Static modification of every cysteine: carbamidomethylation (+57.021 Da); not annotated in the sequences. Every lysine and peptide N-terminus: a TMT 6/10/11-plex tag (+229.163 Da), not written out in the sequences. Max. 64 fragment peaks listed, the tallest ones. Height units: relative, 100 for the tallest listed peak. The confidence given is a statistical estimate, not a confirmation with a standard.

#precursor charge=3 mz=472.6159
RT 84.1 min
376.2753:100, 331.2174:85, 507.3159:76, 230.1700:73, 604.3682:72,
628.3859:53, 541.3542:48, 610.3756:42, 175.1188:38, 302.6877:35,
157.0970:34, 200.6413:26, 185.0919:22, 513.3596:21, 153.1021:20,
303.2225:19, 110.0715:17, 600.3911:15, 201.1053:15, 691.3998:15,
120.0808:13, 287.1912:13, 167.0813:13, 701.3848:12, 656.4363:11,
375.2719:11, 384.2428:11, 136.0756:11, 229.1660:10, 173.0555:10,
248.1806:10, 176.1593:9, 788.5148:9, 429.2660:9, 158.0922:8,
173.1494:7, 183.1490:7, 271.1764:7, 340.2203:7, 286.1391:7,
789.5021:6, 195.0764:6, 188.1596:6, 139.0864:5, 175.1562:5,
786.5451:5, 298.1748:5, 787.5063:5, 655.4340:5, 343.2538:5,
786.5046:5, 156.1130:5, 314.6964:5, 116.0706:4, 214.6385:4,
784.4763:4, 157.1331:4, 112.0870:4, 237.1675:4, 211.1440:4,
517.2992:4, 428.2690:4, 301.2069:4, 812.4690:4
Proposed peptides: {"TPLSPSPMK": 0.99}
Formula: C58[13C]8H112N12[15N]2O17S | Share of listed intensity explained: 66% | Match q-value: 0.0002 | Protein's organism: Mus musculus | Order taken from the database: none
Assignments: y1 (376.2753), y2 (507.3159), y3 (604.3682), y3 2+ (302.6877), y4 (691.3998), b1 (331.2174), b2 (428.2690), b3 (541.3542), b4 (628.3859), b6 (812.4690), b4-H2O (610.3756), a1 (303.2225), a3 (513.3596), a4 (600.3911), a6 (784.4763), internal SP-CO (157.0970), internal SP-H2O (167.0813), internal PL-CO (183.1490), internal SP (185.0919), internal PL (211.1440), internal PLS (298.1748), tag ion (230.1700)

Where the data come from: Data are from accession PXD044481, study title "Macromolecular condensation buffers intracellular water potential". Material from Mus musculus was analysed. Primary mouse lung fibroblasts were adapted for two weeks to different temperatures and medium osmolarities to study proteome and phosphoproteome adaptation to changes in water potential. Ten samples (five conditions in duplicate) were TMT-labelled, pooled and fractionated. Conditions of this sample: material: primary lung fibroblasts; tmt channels: control, hypoosmotic, hyperosmotic, low temperature, high temperature (duplicates) mixed in one run. Digestion was done with trypsin. Fragmentation by HCD; spectra measured on Q Exactive.